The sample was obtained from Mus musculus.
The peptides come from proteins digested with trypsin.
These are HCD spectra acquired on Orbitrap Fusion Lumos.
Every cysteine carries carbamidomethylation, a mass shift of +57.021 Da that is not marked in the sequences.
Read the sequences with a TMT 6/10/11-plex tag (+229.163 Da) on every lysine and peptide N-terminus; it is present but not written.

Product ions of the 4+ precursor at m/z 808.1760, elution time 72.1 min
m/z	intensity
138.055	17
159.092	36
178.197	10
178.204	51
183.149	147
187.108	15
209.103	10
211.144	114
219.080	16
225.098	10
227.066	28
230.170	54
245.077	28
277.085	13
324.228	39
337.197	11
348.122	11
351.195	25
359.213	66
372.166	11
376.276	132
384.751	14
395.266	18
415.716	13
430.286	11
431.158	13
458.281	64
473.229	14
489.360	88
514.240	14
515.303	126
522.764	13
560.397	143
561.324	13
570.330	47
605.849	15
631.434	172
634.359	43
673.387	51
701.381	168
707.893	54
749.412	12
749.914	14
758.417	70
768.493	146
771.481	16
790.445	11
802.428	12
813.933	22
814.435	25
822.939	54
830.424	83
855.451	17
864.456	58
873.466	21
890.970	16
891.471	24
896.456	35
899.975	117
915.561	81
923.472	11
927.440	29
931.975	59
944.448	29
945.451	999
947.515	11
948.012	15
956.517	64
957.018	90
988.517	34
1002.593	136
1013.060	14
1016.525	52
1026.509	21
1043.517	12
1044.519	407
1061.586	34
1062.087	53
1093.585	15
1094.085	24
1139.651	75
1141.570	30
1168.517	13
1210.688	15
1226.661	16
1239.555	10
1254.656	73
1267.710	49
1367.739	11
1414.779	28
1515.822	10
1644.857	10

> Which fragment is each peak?
159.092 [Imm-W], 183.149 [internal PI-CO], 209.103 [internal AH], 211.144 [internal PI], 219.080 [internal AM[+15.9949]], 225.098 [internal HS], 227.066 [internal ED-H2O], 230.170 [cleaved tag], 245.077 [internal ED], 277.085 [internal M[+15.9949]E], 324.228 [internal PII], 348.122 [internal AM[+15.9949]E], 359.213 [b1], 372.166 [internal HSF], 376.276 [y1], 384.751 [y5^2], 395.266 [internal PIIA], 430.286 [a2], 431.158 [internal WED], 458.281 [b2], 489.360 [y2], 515.303 [b3], 560.397 [y3], 561.324 [y8-H2O^2], 570.330 [y8^2], 605.849 [y9^2], 631.434 [y4], 634.359 [y10^2], 673.387 [a4], 701.381 [b4], 707.893 [y11^2], 749.412 [y12-H2O^2], 749.914 [y12-H2O^2 isotope], 758.417 [y12^2], 768.493 [y5], 802.428 [a5], 813.933 [y13-H2O^2], 814.435 [y13-H2O^2 isotope], 822.939 [y13^2], 830.424 [b5], 864.456 [y14-CH4SO^2], 896.456 [y14^2], 899.975 [y15-CH4SO^2], 915.561 [y6], 927.440 [b6-H2O], 931.975 [y15^2], 945.451 [b6], 956.517 [y16-CH4SO^2], 957.018 [y16-CH4SO^2 isotope], 988.517 [y16^2], 1002.593 [y7], 1016.525 [a7], 1026.509 [b7-H2O], 1044.519 [b7], 1061.586 [y18-CH4SO^2], 1062.087 [y18-CH4SO^2 isotope], 1093.585 [y18^2], 1094.085 [y18^2 isotope], 1139.651 [y8], 1141.570 [b8], 1210.688 [y9], 1226.661 [a9], 1254.656 [b9], 1267.710 [y10], 1367.739 [b10], 1414.779 [y11], 1515.822 [y12], 1644.857 [y13]

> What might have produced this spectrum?
EVGWEDVPIIAM[+15.9949]ETFGAHSFHAAIK (near certain)

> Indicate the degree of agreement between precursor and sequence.
Since the calculated m/z is 808.1744, the error works out to +2.0 ppm.

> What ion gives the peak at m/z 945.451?
m/z 945.451: b6, the first 6 residues (EVGWED), charge 1+.